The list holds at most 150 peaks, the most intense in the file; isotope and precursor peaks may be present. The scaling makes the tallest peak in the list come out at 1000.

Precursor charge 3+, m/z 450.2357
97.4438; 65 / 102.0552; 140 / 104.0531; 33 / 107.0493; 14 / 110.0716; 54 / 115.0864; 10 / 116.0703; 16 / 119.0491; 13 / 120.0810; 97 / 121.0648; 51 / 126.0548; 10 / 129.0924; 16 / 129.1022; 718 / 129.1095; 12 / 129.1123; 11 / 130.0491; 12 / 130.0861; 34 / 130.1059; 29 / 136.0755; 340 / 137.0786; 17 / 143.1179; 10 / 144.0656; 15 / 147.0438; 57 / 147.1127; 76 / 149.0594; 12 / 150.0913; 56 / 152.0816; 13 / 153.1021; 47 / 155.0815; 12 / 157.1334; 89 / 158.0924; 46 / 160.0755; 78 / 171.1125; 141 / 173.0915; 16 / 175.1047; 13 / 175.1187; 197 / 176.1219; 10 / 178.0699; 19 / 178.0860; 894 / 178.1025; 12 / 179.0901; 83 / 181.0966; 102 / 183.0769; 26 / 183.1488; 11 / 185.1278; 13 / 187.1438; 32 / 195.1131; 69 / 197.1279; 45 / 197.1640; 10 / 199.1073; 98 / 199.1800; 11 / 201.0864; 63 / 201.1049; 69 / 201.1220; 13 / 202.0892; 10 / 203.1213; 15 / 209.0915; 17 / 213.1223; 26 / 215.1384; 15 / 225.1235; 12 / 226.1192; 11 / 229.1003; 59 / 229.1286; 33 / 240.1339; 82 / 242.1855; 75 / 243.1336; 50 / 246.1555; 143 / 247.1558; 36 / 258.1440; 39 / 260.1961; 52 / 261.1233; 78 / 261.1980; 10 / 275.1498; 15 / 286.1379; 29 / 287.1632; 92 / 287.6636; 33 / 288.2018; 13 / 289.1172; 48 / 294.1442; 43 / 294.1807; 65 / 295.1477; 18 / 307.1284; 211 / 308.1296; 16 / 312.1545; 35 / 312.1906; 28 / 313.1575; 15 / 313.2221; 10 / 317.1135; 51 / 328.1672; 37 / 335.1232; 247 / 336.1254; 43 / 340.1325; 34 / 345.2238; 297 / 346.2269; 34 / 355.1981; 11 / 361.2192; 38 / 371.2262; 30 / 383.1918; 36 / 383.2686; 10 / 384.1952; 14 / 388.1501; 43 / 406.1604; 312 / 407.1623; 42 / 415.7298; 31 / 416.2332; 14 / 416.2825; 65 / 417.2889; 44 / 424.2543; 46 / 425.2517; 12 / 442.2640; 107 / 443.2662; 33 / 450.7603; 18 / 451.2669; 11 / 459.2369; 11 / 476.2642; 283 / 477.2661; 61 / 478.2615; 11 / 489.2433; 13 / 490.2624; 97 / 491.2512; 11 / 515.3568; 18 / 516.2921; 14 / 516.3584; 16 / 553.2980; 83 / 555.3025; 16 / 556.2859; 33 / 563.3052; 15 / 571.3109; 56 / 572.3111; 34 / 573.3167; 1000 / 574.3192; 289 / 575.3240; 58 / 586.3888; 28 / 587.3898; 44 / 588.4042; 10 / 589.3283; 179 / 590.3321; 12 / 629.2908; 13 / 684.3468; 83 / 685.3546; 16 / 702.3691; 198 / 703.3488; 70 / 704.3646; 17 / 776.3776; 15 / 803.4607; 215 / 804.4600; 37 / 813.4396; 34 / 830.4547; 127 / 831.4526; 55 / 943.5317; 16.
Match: [Acetyl]-YEALKEPMVAR (strong)
Molecular formula: C60H97N15O18S
Calculated monoisotopic mass: 1347.6857 Da
Precursor error: -0.3 ppm
Matched intensity: 61%
Bond coverage: 8 of 10
Source protein: Spectrin alpha chain, non-erythrocytic 1 (Sptan1, P16546)
Protein positions: 766-776
Organism: Mus musculus
Precursor neutral mass: 1347.685 Da
Order not shown by the fragments: Y1-E2, K5-E6
Peak identities: 102.0552 is immonium E; 104.0531 is immonium M; 129.1123 is immonium R; 136.0755 is immonium Y; 137.0786 is immonium Y M+1; 143.1179 is VA-CO internal; 157.1334 is AL-CO internal; 158.0924 is y1-NH3; 171.1125 is VA internal; 173.0915 is EA-CO internal; 175.1187 is y1; 176.1219 is y1 M+1; 178.0860 is a1; 179.0901 is a1 M+1; 183.0769 is EA-H2O internal; 185.1278 is AL internal; 201.0864 is EA internal; 201.1049 is PM-CO internal; 202.0892 is EA internal M+1; 229.1003 is PM internal; 229.1286 is y2-NH3; 240.1339 is KE-H2O internal; 242.1855 is LK internal; 246.1555 is y2; 258.1440 is KE internal; 287.1632 is y5++; 287.6636 is y5++ M+1; 307.1284 is a2; 308.1296 is a2 M+1; 313.2221 is ALK internal; 317.1135 is b2-H2O; 328.1672 is PMV internal; 335.1232 is b2; 336.1254 is b2 M+1; 345.2238 is y3; 346.2269 is y3 M+1; 355.1981 is KEP internal; 371.2262 is LKE internal; 388.1501 is b3-H2O; 406.1604 is b3; 407.1623 is b3 M+1; 415.7298 is y7++; 416.2332 is y7++ M+1; 442.2640 is EALK internal; 443.2662 is EALK internal M+1; 459.2369 is y4-NH3; 476.2642 is y4; 477.2661 is y4 M+1; 556.2859 is y5-NH3; 563.3052 is y10-H2O++; 573.3167 is y5; 574.3192 is y5 M+1; 575.3240 is y5 M+2; 684.3468 is y6-H2O; 685.3546 is y6-H2O M+1; 776.3776 is b6; 830.4547 is y7; 831.4526 is y7 M+1; 943.5317 is y8

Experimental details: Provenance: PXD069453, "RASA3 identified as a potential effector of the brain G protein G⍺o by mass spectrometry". The biological material was derived from Mus musculus. The sample: material: whole brain lysate immunoprecipitate; treatment: control IgG IP; extract: gel plug in-gel tryptic digest. Proteins were subjected to digestion with trypsin. Instrument: Q Exactive Plus (fragmentation by HCD).